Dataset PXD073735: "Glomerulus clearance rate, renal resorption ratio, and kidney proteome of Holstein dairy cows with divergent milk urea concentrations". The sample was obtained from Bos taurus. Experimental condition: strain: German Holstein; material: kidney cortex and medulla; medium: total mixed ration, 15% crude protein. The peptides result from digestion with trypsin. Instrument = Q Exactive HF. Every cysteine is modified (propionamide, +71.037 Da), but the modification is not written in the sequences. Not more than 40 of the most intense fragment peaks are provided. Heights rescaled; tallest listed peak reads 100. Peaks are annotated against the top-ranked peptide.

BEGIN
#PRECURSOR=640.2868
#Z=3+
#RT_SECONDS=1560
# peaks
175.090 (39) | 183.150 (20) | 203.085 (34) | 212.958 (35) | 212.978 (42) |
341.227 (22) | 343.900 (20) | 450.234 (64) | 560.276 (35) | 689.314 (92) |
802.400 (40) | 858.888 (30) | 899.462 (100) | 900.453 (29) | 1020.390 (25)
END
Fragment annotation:
  560.276 y5
  689.314 y6
  802.400 y7
  899.462 y8
  450.234 y8^2
  858.888 y15^2
  203.085 b2
  1020.390 b9
  175.090 a2
Candidate peptides: {"AMDDKSENEPIENEAAR": 0.90}
Mods: none; Molecular formula: C76H123N23O33S; Mass error: +0.6 ppm; Backbone bonds with an ion: 5 of 16; Termini: one end was not made by the enzyme; Residues whose order the peaks leave open: A1-M2, D3-E9, N13-R17